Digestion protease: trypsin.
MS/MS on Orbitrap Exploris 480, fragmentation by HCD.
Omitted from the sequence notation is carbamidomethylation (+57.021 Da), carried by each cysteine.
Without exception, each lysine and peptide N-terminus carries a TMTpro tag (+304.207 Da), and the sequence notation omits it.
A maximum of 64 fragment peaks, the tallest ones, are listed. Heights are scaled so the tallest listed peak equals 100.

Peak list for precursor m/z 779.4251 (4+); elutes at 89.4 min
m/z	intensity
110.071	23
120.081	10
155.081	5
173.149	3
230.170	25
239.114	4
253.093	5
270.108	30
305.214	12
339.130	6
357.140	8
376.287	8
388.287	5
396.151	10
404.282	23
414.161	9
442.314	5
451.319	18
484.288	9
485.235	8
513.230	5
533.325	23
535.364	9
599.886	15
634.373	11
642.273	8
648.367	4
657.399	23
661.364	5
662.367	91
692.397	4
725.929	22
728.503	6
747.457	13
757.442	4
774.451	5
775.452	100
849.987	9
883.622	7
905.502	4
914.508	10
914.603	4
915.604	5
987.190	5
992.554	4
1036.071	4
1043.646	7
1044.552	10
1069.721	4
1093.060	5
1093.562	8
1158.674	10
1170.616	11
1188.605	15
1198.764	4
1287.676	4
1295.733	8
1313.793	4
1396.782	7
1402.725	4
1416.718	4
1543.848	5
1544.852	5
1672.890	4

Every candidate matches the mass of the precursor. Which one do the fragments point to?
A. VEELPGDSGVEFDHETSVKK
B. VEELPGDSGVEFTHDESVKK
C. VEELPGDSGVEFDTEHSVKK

It is B, VEELPGDSGVEFTHDESVKK. Match counts for b and y ions: 19 for A, 24 for B and 19 for C.

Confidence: secure, 99%
Fragment ions: [(451.319, "y1"), (883.622, "y2"), (442.314, "y2^2"), (1069.721, "y4"), (535.364, "y4^2"), (1198.764, "y5"), (599.886, "y5^2"), (1313.793, "y6"), (657.399, "y6^2"), (725.929, "y7^2"), (484.288, "y7^3"), (849.987, "y9^2"), (914.508, "y10^2"), (992.554, "y12^2"), (1036.071, "y13^2"), (1170.616, "y16^2"), (404.282, "b1"), (533.325, "b2"), (662.367, "b3"), (775.452, "b4"), (1044.552, "b7"), (1188.605, "b9"), (1287.676, "b10"), (1416.718, "b11"), (905.502, "y10-H2O^2"), (757.442, "b4-H2O"), (376.287, "a1"), (634.373, "a3"), (747.457, "a4"), (155.081, "int(PG)"), (239.114, "int(TH)"), (253.093, "int(HD)"), (270.108, "int(PGD)"), (357.140, "int(PGDS)"), (414.161, "int(PGDSG)"), (513.230, "int(PGDSGV)"), (110.071, "H immonium"), (120.081, "F immonium"), (305.214, "tag ion")]